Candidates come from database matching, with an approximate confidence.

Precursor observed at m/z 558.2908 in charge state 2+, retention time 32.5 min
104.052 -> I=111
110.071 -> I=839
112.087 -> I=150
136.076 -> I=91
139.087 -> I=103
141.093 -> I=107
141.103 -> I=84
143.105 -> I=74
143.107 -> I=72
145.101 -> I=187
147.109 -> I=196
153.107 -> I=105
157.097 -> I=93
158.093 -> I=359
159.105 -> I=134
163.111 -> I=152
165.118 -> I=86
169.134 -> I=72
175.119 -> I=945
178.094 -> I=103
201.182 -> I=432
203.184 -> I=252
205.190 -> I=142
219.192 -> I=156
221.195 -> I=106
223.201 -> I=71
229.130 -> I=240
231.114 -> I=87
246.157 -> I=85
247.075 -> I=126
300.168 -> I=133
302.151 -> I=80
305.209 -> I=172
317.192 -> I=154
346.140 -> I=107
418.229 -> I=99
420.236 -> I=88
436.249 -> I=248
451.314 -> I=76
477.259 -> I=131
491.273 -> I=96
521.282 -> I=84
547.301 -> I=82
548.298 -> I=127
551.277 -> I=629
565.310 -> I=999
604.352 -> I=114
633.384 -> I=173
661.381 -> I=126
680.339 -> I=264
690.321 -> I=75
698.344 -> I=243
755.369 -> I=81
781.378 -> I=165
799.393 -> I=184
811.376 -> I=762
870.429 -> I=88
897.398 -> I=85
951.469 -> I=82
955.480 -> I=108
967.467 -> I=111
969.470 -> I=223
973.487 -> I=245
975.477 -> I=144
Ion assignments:
ion	m/z
y1	175.119
y2	246.157
y3	317.192
y5	565.310
y6	680.339
b1	436.249
b2	551.277
b3	698.344
b4	799.393
b5	870.429
y1-NH3	158.093
y2-NH3	229.130
y3-NH3	300.168
y5-H2O	547.301
b4-H2O	781.378
imm(M)	104.052
imm(R-NH3)	112.087
Peptide matches:
1. [+304.2054]-MDFTAAR	almost certain
Modified residues: an iTRAQ 8-plex tag on the N-terminus; Elemental formula: C41[13C]7H78N13[15N]O14S; Bond coverage: 6 of 6; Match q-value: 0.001; Observed mass: 1114.567 Da

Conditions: The origin of the sample is Capra hircus. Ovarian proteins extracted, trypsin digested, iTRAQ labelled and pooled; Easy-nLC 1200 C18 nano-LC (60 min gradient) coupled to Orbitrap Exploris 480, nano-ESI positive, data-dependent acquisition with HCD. The sample: strain: Anhui white goat; material: ovary; itraq mix: prepubertal and pubertal ovaries. Proteolysis: trypsin.